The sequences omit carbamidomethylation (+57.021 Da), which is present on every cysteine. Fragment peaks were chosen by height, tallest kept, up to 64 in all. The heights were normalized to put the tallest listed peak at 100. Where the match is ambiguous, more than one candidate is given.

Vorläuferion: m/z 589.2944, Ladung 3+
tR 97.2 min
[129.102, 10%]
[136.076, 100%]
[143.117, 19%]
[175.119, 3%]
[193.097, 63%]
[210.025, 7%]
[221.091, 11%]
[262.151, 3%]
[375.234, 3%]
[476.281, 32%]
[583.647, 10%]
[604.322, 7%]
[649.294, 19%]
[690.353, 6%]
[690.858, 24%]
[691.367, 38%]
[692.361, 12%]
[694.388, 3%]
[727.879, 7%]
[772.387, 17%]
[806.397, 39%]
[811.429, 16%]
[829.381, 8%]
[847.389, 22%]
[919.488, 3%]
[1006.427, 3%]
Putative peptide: FDRETPTLDSQTLSR
Confidence: 99%
Mods: none | Formula: C74H120N22O28 | Theoretical neutral mass: 1764.8642 Da | Share of listed intensity explained: 35% | Backbone bonds with an ion: 8 of 14 | Protein match: C4-dicarboxylate transport transcriptional regulatory protein (dctD-II, Q88NY7) | Precursor neutral mass: 1764.861 Da
Marked peaks: 175.119 y1 +R | 262.151 y2 +S | 375.234 y3 +L | 476.281 y4 +T | 691.367 y6 +SQ | 806.397 y7 +D | 919.488 y8 +L | 649.294 b5 | 847.389 b7 +PT | 829.381 b7-H2O

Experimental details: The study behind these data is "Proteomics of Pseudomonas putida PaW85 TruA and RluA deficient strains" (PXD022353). This one is from Pseudomonas putida KT2440. Sample details: strain: PaW85 (KT2440 isogenic); material: whole cells; genotype: rluA deletion; medium: M9 glucose + casamino acids; time: mid-log phase. The digesting enzyme was trypsin. The mass spectrometer used for acquisition was LTQ Orbitrap XL.